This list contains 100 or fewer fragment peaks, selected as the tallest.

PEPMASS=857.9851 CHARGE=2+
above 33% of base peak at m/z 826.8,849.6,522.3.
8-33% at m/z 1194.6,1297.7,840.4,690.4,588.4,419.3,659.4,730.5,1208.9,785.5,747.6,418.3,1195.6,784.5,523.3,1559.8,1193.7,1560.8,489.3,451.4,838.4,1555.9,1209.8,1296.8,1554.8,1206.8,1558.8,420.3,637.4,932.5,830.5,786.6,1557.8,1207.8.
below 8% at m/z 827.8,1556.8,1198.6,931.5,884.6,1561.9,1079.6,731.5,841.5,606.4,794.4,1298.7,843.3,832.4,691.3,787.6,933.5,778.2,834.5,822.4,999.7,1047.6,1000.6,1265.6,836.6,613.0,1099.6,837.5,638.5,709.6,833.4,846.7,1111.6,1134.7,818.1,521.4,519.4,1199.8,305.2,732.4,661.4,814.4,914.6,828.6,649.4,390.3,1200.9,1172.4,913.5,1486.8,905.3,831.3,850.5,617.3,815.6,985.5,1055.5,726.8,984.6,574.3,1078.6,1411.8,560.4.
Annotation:
b1 419.3
y1 451.4
y2 522.3
y2 isotope 523.3
b3 617.3
y3 637.4
y3 isotope 638.5
y4 784.5
b5-H2O 814.4
b5 832.4
b6-H2O 913.5
b6-NH3 914.6
b6 931.5
y6 984.6
b7 1078.6
b8 1193.7
y9 1296.8
Interpretation: [+304.2071]-NPTNTVFDAK[+304.2071]
Reliability: 99%
PTMs: a TMTpro tag on the N-terminus and a TMTpro tag on K10
Precursor error: +0.6 ppm
Intensity explained: 17%
Bonds covered: 8 of 9
Neutral mass: 1713.956 Da
Specificity: one end was not made by the enzyme
Order taken from the database: P2-T3

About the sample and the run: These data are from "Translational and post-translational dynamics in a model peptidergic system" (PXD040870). The material is from Rattus norvegicus. Sample conditions: strain: Sprague Dawley; material: supraoptic nucleus (neuronal cell bodies); group: treatments mixed within TMT plex: control and 48 h water deprivation; fraction: 12. Peptides were produced with trypsin as the protease. MS instrument: Orbitrap Fusion Lumos | fragmentation: CID. Fragments were measured at unit resolution, so match them within 0.5 m/z.